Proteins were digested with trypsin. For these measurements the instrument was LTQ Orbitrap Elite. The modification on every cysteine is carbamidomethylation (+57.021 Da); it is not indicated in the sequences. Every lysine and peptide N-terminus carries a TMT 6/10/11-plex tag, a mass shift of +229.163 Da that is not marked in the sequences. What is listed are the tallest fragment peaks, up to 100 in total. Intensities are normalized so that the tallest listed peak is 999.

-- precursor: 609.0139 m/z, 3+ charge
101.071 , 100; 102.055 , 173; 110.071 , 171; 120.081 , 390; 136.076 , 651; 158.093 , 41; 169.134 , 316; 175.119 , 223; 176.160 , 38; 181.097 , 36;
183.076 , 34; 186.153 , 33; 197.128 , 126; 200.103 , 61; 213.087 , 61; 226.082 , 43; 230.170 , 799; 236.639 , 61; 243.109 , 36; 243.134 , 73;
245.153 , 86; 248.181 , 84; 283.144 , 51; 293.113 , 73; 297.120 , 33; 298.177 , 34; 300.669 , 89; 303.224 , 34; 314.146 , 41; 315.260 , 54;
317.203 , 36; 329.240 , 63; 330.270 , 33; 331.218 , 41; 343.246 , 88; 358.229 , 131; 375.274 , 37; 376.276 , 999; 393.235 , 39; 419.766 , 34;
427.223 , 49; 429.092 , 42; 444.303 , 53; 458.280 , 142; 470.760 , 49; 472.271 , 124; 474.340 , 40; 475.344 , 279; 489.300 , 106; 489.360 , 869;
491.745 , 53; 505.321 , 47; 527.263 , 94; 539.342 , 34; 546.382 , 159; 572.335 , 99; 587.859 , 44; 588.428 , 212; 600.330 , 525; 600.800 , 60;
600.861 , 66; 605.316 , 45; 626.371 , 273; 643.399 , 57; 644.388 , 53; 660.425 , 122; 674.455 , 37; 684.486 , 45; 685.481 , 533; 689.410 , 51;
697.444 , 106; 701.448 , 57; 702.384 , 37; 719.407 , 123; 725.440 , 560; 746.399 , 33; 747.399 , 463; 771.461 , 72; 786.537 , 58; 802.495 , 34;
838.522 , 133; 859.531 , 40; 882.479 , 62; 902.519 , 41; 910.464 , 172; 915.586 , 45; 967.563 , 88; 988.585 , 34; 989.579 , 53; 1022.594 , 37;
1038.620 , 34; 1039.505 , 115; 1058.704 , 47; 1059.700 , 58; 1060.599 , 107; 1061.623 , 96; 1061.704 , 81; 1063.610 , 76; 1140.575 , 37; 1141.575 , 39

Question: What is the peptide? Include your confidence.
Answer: QNQFYETPVIK
Confidence in the match: high

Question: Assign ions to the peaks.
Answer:
376.276 → y1
489.360 → y2
588.428 → y3
685.481 → y4
343.246 → y4 2+
358.229 → b1
472.271 → b2
600.330 → b3
747.399 → b4
910.464 → b5
1039.505 → b6
572.335 → a3
719.407 → a4
169.134 → int(PV-CO)
197.128 → int(PV)
243.109 → int(NQ)
293.113 → int(YE)
298.177 → int(TPV)
101.071 → Q immonium
102.055 → E immonium
120.081 → F immonium
136.076 → Y immonium
230.170 → cleaved tag

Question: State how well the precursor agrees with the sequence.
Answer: The calculated m/z equals 609.0135; accordingly, the error equals +0.6 ppm.

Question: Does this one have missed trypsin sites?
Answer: The peptide contains none.

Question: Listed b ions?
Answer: b1, b2, b3, b4, b5 and b6.

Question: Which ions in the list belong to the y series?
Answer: y1, y2, y3 and y4.